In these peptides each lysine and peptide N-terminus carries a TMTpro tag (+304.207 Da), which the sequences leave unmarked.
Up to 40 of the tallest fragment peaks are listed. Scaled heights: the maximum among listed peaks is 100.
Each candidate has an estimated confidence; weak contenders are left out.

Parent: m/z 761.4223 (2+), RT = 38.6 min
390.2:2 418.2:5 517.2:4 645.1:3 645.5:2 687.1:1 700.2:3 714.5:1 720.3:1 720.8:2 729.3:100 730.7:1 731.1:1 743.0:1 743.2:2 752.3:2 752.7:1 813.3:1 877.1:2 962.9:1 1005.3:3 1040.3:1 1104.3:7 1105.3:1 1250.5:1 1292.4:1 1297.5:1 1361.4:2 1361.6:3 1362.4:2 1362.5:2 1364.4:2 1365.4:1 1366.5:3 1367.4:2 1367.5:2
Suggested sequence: IVQISGNSM(+15.99)PR
P(correct): 90%
Mods: oxidation on M9; Molecular formula: C58[13C]7H113N17[15N]2O20S; Calculated monoisotopic mass: 1520.8306 Da; Precursor error: -0.3 ppm; Intensity explained: 15%; Protein: SAFB-like transcription modulator (SLTM, Q9NWH9); Position in protein: 1007-1017; Protein's organism: Homo sapiens; Measured neutral mass: 1520.830 Da; Stretches of unproven order: I4-R11
Marked peaks:
y10 1104.3
b1 418.2
b2 517.2
b3 645.1
y9 1005.3
a1 390.2
y10 iso1 1105.3

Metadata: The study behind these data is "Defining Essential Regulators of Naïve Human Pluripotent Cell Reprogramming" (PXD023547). The analysed material came from Homo sapiens. The study identifies regulators of human primed-to-naïve pluripotent stem cell reprogramming using a genome-wide CRISPR screen. The mass spectrometry part uses qPLEX-RIME to compare chromatin-bound interactors of the PRC1.3 subunit PCGF3 in primed cells, primed cells after 48 hours in 5i/L/A reprogramming medium, naïve cells and primed cells lacking PCGF3/5, multiplexed with TMT 16-plex. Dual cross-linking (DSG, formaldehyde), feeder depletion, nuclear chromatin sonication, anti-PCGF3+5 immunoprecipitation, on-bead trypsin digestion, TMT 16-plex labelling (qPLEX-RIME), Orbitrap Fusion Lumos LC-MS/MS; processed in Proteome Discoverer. Conditions of this sample: material: pluripotent stem cell chromatin; extract: anti-PCGF3+5 chromatin immunoprecipitation (RIME). The peptides come from proteins digested with trypsin. Which instrument and fragmentation? Orbitrap Fusion Lumos and CID. Fragment tolerance: 0.5 m/z.